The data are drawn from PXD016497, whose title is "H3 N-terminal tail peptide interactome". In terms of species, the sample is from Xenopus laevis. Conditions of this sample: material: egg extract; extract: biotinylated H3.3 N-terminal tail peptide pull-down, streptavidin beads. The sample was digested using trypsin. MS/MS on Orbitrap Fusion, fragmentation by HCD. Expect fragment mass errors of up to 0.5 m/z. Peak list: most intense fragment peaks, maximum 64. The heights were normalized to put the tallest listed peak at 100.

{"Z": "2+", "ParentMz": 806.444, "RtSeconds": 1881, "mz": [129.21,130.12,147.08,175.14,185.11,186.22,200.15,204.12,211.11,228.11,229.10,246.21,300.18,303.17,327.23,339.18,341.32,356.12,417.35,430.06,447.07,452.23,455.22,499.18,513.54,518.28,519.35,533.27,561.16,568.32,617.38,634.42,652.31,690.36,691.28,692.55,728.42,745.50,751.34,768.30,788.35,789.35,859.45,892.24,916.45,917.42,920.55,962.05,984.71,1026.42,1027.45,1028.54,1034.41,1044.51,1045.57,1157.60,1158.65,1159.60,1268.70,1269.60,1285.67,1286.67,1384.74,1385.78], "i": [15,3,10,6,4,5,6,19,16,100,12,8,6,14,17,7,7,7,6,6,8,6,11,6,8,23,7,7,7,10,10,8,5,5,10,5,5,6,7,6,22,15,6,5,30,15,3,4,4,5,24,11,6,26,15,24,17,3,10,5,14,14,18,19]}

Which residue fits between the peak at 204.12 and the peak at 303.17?
It works out to 99.05, which fits valine (V) (residue mass 99.07).

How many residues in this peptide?
15 residues.

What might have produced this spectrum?
VQVQIQGNQVSQVGK [0.99]

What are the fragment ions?
y1 = 147.08, y2 = 204.12, y3 = 303.17, y5 = 518.28, y6 = 617.38, y7 = 745.50, y8 = 859.45, y9 = 916.45, y10 = 1044.51, y11 = 1157.60, y12 = 1285.67, y13 = 1384.74, b2 = 228.11, b3 = 327.23, b4 = 455.22, b5 = 568.32, y2-H2O = 186.22, y7-NH3 = 728.42, y10-H2O = 1026.42, y10-NH3 = 1027.45, y12-NH3 = 1268.70, y12-H2O²⁺ = 634.42, b2-NH3 = 211.11, a2 = 200.15, y5 iso1 = 519.35, y9 iso1 = 917.42, y10-NH3 iso1 = 1028.54, y10 iso1 = 1045.57, y11 iso1 = 1158.65, y12-NH3 iso1 = 1269.60, y13 iso1 = 1385.78

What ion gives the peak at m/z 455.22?
m/z 455.22: b4, the first 4 residues (VQVQ), charge 1+.

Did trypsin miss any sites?
Zero.

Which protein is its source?
Eukaryotic translation initiation factor 2D (eif2d.S, A1L106), residues 544 to 558.